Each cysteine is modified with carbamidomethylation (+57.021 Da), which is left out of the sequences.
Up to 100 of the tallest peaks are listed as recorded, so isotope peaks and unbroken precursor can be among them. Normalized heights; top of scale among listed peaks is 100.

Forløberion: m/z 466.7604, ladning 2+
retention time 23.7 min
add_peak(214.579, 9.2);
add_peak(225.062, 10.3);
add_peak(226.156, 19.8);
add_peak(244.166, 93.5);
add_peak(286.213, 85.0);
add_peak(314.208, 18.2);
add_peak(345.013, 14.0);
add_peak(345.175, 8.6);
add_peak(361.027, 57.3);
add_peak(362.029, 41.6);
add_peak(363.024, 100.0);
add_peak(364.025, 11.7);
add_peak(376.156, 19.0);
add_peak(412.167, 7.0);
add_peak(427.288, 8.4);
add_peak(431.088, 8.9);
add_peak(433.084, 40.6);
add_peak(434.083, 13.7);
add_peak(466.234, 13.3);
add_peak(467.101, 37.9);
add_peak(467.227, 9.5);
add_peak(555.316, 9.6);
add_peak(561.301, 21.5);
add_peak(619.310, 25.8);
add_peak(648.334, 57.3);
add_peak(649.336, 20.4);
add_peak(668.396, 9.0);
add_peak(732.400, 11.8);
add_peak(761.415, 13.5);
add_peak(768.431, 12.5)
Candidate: K(+72.02)ILM(+15.99)DPK
Conf.: fairly confident, 90%
Mods: lactylation on K1 and oxidation on M4; Elemental formula: C41H73N9O13S; Calculated mass: 931.5049 Da; Backbone bonds with an ion: 4 of 6; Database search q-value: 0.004; Neutral mass: 931.506 Da
Interpreted peaks: y2 +PK (244.166), y5 +LM(+15.99)D (619.310), y6 +I (732.400), b2 +K(+72.02)I (314.208), b3 +L (427.288), b5 2+ +M(+15.99)D (345.175), y2-H2O (226.156), y5-CH4SO (555.316), y6-CH4SO (668.396), a2 (286.213), internal LM(+15.99)D (376.156)

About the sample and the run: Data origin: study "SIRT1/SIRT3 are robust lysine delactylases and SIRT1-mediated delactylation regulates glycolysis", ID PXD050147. The sample under study is from Homo sapiens. Conditions of this sample: strain: HepG2; material: cells; health: hepatoblastoma; genotype: SIRT1 knockout; extract: lysine lactylation peptide enrichment (pan anti-Kla). The digestion used trypsin. MS/MS on Q Exactive HF, fragmentation by HCD.